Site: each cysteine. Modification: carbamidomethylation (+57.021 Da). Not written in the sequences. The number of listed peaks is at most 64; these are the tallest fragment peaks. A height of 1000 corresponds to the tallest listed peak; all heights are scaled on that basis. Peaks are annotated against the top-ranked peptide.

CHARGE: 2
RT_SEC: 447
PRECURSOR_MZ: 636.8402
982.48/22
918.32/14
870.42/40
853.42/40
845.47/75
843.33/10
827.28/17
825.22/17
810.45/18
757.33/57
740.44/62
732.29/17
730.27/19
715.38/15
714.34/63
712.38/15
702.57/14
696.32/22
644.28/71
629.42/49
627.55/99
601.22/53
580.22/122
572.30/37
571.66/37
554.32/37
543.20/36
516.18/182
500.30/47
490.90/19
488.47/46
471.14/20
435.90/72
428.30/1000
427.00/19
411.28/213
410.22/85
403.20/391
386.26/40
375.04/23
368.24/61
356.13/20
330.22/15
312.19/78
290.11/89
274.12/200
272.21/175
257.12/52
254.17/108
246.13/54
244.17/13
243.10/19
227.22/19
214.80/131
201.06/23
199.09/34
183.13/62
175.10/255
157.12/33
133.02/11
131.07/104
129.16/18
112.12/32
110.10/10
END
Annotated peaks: 175.10 (y1 +R), 428.30 (y3 +PR), 543.20 (y4 +D), 644.28 (y5 +T), 757.33 (y6 +L), 870.42 (y7 +L), 435.90 (y7(2+)), 500.30 (y8(2+) +E), 580.22 (y9(2+) +C), 274.12 (b2 +LC), 403.20 (b3 +E), 516.18 (b4 +L), 629.42 (b5 +L), 845.47 (b7 +TD), 157.12 (y1-H2O), 410.22 (y3-H2O), 411.28 (y3-NH3), 740.44 (y6-NH3), 853.42 (y7-NH3), 982.48 (y8-NH3), 246.13 (a2), 375.04 (a3)
Putative peptide: LCELLTDPRR 99%
Modified residues: only the fixed ones
Molecular formula: C53H93N17O17S
Calculated monoisotopic mass: 1271.6656 Da
Share of listed intensity explained: 64%
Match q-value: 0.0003
Neutral mass: 1271.666 Da

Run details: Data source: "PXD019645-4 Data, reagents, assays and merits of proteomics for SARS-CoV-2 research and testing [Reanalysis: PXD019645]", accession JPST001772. The peptides come from proteins digested with trypsin. Recorded on Orbitrap Fusion Lumos. Fragment m/z values are accurate only to about 0.5.